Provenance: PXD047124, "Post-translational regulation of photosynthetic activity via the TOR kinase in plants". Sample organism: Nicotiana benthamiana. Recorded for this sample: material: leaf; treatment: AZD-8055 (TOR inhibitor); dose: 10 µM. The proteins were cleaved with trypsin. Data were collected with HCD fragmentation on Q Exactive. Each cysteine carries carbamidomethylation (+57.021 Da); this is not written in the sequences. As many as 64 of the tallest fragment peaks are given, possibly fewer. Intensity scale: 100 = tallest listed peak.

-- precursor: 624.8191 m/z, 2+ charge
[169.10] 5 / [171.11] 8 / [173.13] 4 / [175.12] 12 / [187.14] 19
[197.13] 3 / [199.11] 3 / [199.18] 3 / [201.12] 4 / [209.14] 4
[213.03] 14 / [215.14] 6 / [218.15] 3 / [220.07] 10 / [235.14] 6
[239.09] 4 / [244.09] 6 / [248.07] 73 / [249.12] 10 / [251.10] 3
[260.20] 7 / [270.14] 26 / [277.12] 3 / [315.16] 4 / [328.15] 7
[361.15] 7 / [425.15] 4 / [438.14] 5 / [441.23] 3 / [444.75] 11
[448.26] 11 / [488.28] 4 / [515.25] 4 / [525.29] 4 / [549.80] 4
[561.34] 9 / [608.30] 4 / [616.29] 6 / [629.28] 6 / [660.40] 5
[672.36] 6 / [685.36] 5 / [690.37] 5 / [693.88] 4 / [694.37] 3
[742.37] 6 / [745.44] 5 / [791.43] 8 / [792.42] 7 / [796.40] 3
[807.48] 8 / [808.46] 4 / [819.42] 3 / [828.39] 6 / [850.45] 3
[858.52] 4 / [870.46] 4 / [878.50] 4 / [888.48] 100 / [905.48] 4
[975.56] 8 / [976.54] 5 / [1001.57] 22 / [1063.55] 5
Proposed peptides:
  SCLPTEIGMLK 99%
Molecular formula: C53H93N13O17S2
Bonds covered: 6 of 10
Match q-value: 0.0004
Measured neutral mass: 1247.624 Da
Residues whose order the peaks leave open: S1-C2, T5-E6, G8-M9, L10-K11
Peak labels: 171.11 internal IG, 199.11 internal PT, 220.07 a2, 248.07 b2, 260.20 y2, 328.15 internal PTE, 361.15 b3, 441.23 internal LPTE, 444.75 y8++, 448.26 y4, 561.34 y5, 791.43 y7, 888.48 y8, 1001.57 y9